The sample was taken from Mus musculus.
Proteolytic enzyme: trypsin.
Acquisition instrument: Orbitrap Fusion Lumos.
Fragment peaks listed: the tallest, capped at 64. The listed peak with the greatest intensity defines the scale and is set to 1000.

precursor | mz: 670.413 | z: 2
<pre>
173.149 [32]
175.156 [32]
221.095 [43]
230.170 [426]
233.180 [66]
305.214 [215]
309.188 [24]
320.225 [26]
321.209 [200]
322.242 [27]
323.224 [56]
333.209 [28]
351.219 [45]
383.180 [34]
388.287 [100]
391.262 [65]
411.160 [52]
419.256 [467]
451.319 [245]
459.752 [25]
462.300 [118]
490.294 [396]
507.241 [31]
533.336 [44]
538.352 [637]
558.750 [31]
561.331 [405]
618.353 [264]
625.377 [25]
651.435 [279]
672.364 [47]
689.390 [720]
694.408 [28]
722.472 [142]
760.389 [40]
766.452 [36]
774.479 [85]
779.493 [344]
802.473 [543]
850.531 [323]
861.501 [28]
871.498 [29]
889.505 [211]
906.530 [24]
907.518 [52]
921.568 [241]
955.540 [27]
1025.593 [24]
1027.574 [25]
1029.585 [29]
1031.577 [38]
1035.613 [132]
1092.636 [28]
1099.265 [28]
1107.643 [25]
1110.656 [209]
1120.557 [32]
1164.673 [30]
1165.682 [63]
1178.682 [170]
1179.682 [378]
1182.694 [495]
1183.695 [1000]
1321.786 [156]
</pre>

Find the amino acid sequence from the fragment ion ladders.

Precursor: m/z 670.413; charge: 2+; neutral mass: 1338.811 Da.

y series (read from the C-terminus; start 19.018, water plus a proton):
y1 451.319: +432.301 = K(+304.21)
y2 538.352: +87.033 = S
y3 651.435: +113.083 = L/I
y4 722.472: +71.037 = A
y5 779.493: +57.021 = G
y6 850.531: +71.038 = A
y7 921.568: +71.037 = A
The last y ion falls 418.25 short of MH+, which corresponds to N with the terminal +304.21

The b-ion series, read from the N-terminus, with a start of 1.007 (one proton):
b1 419.256: +418.249 = N with the terminal +304.21
b2 490.294: +71.038 = A
b3 561.331: +71.037 = A
b4 618.353: +57.022 = G
b5 689.390: +71.037 = A
b6 802.473: +113.083 = L/I
b7 889.505: +87.032 = S
From the final b ion to the whole peptide (MH+ minus water): 432.30 = K(+304.21)

Spectrum assigned to [TMTpro]-NAAGAISK[TMTpro] (calc. 1338.812 Da). The steps do not tell L from I, so the letters chosen there are not shown by the ladders.

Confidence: high, 99%
Fragment annotation:
- y1, 451.319
- y2, 538.352
- y3, 651.435
- y4, 722.472
- y5, 779.493
- y6, 850.531
- y7, 921.568
- b1, 419.256
- b2, 490.294
- b3, 561.331
- b4, 618.353
- b5, 689.390
- b6, 802.473
- b7, 889.505
- b5-NH3, 672.364
- b7-H2O, 871.498
- a1, 391.262
- a2, 462.300
- a3, 533.336
- a6, 774.479
- whole tag, 305.214